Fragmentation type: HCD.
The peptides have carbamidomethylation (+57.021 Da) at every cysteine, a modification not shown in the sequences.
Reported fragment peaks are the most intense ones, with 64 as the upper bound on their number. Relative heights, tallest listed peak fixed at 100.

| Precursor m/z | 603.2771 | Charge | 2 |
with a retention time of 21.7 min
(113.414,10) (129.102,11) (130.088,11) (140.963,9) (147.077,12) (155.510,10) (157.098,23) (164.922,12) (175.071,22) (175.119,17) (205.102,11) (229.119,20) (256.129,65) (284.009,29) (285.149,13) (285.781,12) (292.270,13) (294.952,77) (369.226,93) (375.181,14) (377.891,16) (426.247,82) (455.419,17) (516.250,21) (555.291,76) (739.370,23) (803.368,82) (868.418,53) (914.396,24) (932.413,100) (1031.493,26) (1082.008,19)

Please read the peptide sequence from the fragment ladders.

The neutral mass is 1204.540 Da for the 2+ precursor at m/z 603.2771.

With water plus a proton (19.018) as the starting point, the y ladder from the C-terminus reads:
y1 175.119: +156.101 = R
y3 369.226: +194.107 = a gap consistent with P + P
y4 426.247: +57.021 = G
y5 555.291: +129.044 = E
y7 803.368: +248.077 = possibly M(+15.99) + T (order not shown)
y8 932.413: +129.045 = E
y9 1031.493: +99.080 = V
Between the last y ion and the whole peptide (MH+): 174.05 = a gap consistent with S + S

Combined: <gap 174.05>VE<gap 248.077>EG<gap 194.107>R. These steps give only the mass of each gap.

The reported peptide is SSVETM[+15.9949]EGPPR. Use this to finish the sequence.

SS weighs 174.064, for the gap of 174.05.
TM[+15.9949] weighs 248.083, for the gap of 248.077.
PP weighs 194.106, for the gap of 194.107.
Peptide mass: 1204.539 Da (calculated).

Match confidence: secure
Fragment assignments: 175.119 is y1, 369.226 is y3, 426.247 is y4, 555.291 is y5, 803.368 is y7, 932.413 is y8, 1031.493 is y9, 516.250 is y9(2+), 175.071 is b2, 739.370 is y7-CH4SO, 868.418 is y8-CH4SO, 914.396 is y8-H2O, 256.129 is b3-H2O, 147.077 is a2, 229.119 is int. VE